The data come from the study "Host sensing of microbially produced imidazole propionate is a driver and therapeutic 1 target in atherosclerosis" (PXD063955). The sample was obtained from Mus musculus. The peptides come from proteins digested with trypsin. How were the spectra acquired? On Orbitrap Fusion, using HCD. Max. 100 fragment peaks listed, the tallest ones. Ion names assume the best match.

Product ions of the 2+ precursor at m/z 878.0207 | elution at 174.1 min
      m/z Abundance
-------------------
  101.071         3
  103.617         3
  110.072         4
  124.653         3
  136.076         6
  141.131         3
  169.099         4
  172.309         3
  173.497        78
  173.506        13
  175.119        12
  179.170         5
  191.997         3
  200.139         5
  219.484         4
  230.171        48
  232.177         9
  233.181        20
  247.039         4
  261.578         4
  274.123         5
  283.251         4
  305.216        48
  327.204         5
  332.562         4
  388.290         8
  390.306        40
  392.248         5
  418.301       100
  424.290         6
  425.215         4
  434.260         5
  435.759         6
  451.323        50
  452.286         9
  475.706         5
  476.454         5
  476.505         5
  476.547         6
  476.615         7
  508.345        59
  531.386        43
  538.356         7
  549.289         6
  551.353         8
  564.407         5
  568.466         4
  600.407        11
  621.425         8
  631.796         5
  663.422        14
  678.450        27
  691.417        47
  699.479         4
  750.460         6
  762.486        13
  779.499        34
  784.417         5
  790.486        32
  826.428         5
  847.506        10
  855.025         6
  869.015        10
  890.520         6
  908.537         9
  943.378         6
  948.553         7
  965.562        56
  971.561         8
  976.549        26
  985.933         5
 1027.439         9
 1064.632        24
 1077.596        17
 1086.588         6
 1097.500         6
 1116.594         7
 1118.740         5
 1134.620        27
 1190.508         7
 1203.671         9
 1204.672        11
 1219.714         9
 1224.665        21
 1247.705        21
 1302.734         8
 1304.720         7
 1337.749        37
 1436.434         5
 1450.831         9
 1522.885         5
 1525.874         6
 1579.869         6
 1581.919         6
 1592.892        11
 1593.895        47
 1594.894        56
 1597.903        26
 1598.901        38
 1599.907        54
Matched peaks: internal LC[Carbamidomethyl] at 274.123; tag ion at 305.216; a1 at 390.306; b1 at 418.301; y1 at 451.323; y2 at 508.345; b2 at 531.386; y3 at 621.425; a3 at 663.422; y4 at 678.450; b3 at 691.417; a4 at 762.486; y5 at 779.499; b4 at 790.486; b5 at 847.506; precursor-H2O 2+ at 869.015; y6 at 908.537; a6 at 948.553; y7 at 965.562; b6 at 976.549; y8 at 1064.632; b7 at 1077.596; b8 at 1134.620; a9 at 1219.714; y9 at 1224.665; b9 at 1247.705; b10 at 1304.720; y10 at 1337.749
Proposed sequence: [TMTpro]-ILC[Carbamidomethyl]VGETGIGK[TMTpro] (confidence 0.50); or [TMTpro]-ILC[Carbamidomethyl]VGETGLGK[TMTpro] (confidence 0.50)
Neutral mass: 1754.027 Da